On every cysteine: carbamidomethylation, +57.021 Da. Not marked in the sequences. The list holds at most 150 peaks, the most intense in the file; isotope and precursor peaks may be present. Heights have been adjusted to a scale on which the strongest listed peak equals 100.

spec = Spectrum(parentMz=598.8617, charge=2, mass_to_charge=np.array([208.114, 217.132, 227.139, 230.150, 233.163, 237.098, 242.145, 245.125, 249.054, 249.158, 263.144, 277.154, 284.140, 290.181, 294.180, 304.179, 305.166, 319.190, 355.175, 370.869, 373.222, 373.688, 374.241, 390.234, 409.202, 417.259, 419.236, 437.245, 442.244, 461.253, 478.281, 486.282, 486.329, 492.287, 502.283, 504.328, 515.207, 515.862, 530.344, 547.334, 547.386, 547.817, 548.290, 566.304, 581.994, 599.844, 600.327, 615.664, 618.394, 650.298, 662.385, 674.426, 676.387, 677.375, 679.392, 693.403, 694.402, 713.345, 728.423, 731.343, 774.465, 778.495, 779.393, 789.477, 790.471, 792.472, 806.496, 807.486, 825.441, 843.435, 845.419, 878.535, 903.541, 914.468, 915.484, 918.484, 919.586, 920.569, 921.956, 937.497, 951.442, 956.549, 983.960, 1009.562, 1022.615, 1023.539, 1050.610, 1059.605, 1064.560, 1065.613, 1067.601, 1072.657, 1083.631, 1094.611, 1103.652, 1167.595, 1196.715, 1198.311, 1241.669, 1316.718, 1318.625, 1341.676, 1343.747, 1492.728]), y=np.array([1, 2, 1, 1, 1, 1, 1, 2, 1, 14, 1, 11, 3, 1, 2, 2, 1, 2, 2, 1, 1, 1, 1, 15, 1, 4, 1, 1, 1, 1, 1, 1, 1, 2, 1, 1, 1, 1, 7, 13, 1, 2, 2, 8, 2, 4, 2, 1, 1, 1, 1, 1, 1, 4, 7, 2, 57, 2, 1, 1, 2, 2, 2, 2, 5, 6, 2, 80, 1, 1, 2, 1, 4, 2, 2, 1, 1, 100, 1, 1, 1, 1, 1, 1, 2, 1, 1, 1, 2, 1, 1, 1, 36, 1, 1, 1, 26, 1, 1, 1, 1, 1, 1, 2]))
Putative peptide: LYLLFRPFK
Confidence: 0.99
Also possible: none
Modifications: none
Formula: C62H93N13O11
Calculated monoisotopic mass: 1195.7118 Da
Bond coverage: 8 of 8
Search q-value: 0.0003
Observed mass: 1195.709 Da
Order not shown by the fragments: none
Marked peaks: {"920.569": "y7", "807.486": "y6", "694.402": "y5", "1083.631": "y8", "1196.715": "prec", "390.234": "b3", "249.158": "a2", "547.334": "y4", "277.154": "b2", "530.344": "internal-LLFR", "903.541": "b7", "417.259": "internal-LFR", "677.375": "y5-NH3", "294.180": "y2", "806.496": "b6", "778.495": "a6", "1022.615": "a8", "1050.610": "b8", "374.241": "internal-LLF", "373.222": "y3-H2O"}

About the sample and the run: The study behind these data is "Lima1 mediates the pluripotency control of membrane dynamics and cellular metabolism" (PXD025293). Biological source: Mus musculus. Sample conditions: treatment: proximity-dependent biotinylation of Lima1 interactors; extract: anti-biotin antibody enrichment of biotinylated peptides. Protease used: trypsin. The data come from timsTOF Pro. Processing: isotope clusters collapsed and converted to charge 1; other peaks left as measured.